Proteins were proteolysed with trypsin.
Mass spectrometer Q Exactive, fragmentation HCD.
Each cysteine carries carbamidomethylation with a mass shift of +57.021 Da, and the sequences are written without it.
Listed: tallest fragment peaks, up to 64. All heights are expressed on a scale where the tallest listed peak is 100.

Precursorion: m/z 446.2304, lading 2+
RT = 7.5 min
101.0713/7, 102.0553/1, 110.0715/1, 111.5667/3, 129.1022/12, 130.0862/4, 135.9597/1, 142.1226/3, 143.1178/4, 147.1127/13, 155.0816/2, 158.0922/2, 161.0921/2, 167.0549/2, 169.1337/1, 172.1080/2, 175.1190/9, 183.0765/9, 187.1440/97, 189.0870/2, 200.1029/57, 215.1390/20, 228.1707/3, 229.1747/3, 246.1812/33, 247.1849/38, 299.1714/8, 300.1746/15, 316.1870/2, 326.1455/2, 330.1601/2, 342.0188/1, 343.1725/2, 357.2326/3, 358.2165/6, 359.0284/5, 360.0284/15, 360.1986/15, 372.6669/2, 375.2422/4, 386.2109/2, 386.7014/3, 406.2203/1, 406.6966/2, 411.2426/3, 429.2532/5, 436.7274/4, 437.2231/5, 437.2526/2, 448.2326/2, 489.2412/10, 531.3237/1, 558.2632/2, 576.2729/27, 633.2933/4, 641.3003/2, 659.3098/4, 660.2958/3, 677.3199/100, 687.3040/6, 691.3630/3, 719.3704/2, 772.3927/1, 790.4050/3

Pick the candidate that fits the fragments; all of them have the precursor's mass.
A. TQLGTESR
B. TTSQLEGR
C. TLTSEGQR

It's C: TLTSEGQR. Counting the matched b and y ions gives 2 for A, 2 for B and 8 for C.

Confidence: confident, 99%
Fragment ions: imm. Q (101.0713), imm. E (102.0553), y1-17 (158.0922), TS-28 internal (161.0921), y1 (175.1190), a2 (187.1440), TS internal (189.0870), b2 (215.1390), b3 (316.1870), y6-18(2+) (330.1601), y3-17 (343.1725), y3 (360.1986), y7-18(2+) (386.7014), precursor-18(2+) (437.2231), y4 (489.2412), y5-18 (558.2632), y5 (576.2729), y6-18 (659.3098), y6-17 (660.2958), y6 (677.3199), y7-18 (772.3927), y7 (790.4050)